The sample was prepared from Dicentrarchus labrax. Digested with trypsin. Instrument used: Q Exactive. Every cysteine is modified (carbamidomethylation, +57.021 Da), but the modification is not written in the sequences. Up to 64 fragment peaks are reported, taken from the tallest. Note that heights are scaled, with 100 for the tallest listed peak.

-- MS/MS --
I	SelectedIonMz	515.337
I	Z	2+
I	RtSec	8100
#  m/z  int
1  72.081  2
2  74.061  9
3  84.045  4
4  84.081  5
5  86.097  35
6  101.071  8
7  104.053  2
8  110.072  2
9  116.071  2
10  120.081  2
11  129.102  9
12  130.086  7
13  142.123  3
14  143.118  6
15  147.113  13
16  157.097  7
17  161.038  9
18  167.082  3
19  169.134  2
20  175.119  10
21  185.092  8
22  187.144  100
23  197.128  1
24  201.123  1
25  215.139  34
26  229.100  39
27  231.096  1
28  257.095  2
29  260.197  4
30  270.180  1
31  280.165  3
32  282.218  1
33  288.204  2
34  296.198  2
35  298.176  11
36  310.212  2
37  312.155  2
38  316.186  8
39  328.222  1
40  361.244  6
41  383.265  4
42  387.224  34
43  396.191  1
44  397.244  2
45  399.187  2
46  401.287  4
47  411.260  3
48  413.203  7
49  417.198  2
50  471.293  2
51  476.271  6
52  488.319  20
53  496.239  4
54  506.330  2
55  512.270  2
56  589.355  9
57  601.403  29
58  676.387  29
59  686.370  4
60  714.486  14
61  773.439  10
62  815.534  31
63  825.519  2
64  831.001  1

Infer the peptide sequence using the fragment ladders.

The precursor's neutral mass is 1028.659 Da, given m/z 515.337 and charge 2+.

y series | from C-terminus | start H2O + H+ (19.018):
y1 175.119: +156.101 = R
y2 288.204: +113.085 = L/I
y3 401.287: +113.083 = L/I
y4 488.319: +87.032 = S
y5 601.403: +113.084 = L/I
y6 714.486: +113.083 = L/I
y7 815.534: +101.048 = T
End of the y ladder to MH+: 214.13 = a gap consistent with L/I + T

b series, read from the N-terminus, starting from a proton (1.007):
b2 215.139: +214.132 = a gap consistent with L/I + T
b3 316.186: +101.047 = T

Together the steps give [gap 214.132]TLLSLLR, with each open stretch written as its mass. L is written for L/I.

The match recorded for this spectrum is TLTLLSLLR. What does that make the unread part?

214.132: TL, 214.132 by calculation
The peptide's calculated mass is 1028.659 Da.

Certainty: 0.99
Peak labels: [(175.119, "y1"), (288.204, "y2"), (401.287, "y3"), (488.319, "y4"), (601.403, "y5"), (714.486, "y6"), (815.534, "y7"), (215.139, "b2"), (316.186, "b3"), (471.293, "y4-NH3"), (197.128, "b2-H2O"), (298.176, "b3-H2O"), (411.260, "b4-H2O"), (74.061, "a1"), (187.144, "a2"), (506.330, "prec-H2O²⁺"), (201.123, "int. LS"), (310.212, "int. LTL-H2O"), (328.222, "int. LTL"), (86.097, "imm L/I")]